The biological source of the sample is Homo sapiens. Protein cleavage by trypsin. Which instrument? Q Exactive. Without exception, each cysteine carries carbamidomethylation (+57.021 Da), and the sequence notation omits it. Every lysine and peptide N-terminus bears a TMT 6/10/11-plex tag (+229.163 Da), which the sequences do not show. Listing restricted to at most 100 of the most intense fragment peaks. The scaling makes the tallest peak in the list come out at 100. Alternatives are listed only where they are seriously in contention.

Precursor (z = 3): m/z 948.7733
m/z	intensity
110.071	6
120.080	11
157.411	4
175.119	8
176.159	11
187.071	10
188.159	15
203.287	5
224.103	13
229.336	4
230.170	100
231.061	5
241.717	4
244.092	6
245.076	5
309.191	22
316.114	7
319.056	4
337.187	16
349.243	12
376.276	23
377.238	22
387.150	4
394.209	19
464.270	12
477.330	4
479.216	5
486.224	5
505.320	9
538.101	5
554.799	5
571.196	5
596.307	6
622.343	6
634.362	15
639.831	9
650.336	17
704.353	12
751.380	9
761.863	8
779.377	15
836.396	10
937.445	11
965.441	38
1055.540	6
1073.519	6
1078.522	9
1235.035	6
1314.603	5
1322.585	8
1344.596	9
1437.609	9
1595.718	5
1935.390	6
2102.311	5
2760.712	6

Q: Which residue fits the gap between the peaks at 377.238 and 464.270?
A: The observed gap, 87.032, agrees with the residue mass of serine (S), 87.032.

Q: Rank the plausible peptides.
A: FSGEEGEIEDDESGTENREEK
How sure: very high

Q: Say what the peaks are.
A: imm F 120.080; internal GE 187.071; whole tag 230.170; internal DD 231.061; internal EN 244.092; internal ED 245.076; internal GEE 316.114; a1 349.243; y1 376.276; b1 377.238; b2 464.270; y2 505.320; y8^2+ 596.307; a4 622.343; y3 634.362; y9^2+ 639.831; b4 650.336; y10^2+ 704.353; a5 751.380; y11^2+ 761.863; b5 779.377; b6 836.396; a7 937.445; b7 965.441; b8 1078.522; b20^2+ 1235.035; b10 1322.585; b11 1437.609

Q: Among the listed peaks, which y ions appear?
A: y1, y2, y3, y8, y9, y10 and y11.

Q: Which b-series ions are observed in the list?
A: b1, b2, b4, b5, b6, b7, b8, b10, b11 and b20.

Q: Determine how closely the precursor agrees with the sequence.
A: m/z (calc) = 948.7735; error = -0.2 ppm.